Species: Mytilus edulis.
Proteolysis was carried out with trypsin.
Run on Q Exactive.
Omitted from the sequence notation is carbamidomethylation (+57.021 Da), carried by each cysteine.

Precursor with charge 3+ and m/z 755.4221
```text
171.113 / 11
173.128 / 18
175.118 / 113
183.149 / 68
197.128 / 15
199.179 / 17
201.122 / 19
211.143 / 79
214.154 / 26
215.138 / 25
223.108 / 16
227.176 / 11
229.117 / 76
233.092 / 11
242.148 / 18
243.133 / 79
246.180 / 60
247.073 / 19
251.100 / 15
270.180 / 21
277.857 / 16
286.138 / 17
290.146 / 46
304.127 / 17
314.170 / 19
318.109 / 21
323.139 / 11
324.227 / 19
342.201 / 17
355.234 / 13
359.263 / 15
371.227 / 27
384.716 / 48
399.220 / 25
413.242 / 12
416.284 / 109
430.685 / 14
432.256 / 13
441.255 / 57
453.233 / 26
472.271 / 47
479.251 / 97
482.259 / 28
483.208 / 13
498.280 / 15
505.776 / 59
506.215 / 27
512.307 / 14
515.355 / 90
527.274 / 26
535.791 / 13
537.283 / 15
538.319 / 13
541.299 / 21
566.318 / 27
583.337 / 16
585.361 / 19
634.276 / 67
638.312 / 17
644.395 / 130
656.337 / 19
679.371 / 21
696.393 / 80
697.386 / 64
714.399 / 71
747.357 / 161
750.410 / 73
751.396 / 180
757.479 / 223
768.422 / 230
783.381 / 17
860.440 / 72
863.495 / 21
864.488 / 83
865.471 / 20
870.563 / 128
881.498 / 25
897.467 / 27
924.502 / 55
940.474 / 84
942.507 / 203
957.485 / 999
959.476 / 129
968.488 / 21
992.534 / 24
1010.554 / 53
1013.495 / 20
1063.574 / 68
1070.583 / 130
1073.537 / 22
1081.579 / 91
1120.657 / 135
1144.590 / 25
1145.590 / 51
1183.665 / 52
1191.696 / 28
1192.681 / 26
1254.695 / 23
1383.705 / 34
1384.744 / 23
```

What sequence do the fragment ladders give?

A neutral mass of 2263.244 Da follows from the precursor at m/z 755.4221 with charge 3+.

From a start of water plus a proton (19.018), the y ions read from the C-terminal end:
y1 175.118: +156.100 = R
y2 290.146: +115.028 = D
y4 506.215: +216.069 = possibly D + T, or E + S
y5 634.276: +128.061 = Q
y6 747.357: +113.081 = L/I
y7 860.440: +113.083 = L/I
y8 957.485: +97.045 = P
y9 1070.583: +113.098 = L/I
y10 1183.665: +113.082 = L/I
y11 1254.695: +71.030 = A
From the final y ion to the whole peptide (MH+): 1009.56 = a gap, not read here

Stepping through the b ions from the N-terminus, beginning from a proton (1.007):
b2 242.148: +241.141 = possibly L/I + Q
b3 355.234: +113.086 = L/I
b5 583.337: +228.103 = possibly D + L/I, or E + V, or M + P, or N + N
b6 697.386: +114.049 = N
b7 768.422: +71.036 = A
b8 881.498: +113.076 = L/I
b9 1010.554: +129.056 = E
b10 1081.579: +71.025 = A

That gives [gap 241.141]L[gap 228.103]NALEALLPLLQ[gap 216.069]DR; these steps do not settle the rest. Each L may be isoleucine.

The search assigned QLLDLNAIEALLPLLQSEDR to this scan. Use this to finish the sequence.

241.141 Da is QL, whose residues add up to 241.143.
228.103 Da is DL, whose residues add up to 228.111.
216.069 Da is SE, whose residues add up to 216.075.
The peptide's calculated mass is 2263.242 Da.

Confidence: near certain, 99%
Annotation: y1 (175.118); LP-28 internal (183.149); LD-28 internal (201.122); LP internal (211.143); a2 (214.154); IE-28 internal (215.138); LD internal (229.117); b2 (242.148); IE internal (243.133); y2 (290.146); AIE internal (314.170); LLP internal (324.227); LLD internal (342.201); b3 (355.234); b4-17 (453.233); y8^2 (479.251); y4 (506.215); y9-17^2 (527.274); y9^2 (535.791); b5-17 (566.318); b5 (583.337); y5 (634.276); b6-18 (679.371); b6 (697.386); y6 (747.357); b7-18 (750.410); b7-17 (751.396); b7 (768.422); y7 (860.440); b8-18 (863.495); b8-17 (864.488); b8 (881.498); y8-17 (940.474); y8 (957.485); b9-18 (992.534); b9 (1010.554); b10-18 (1063.574); y9 (1070.583); b10 (1081.579); y10 (1183.665); y11 (1254.695)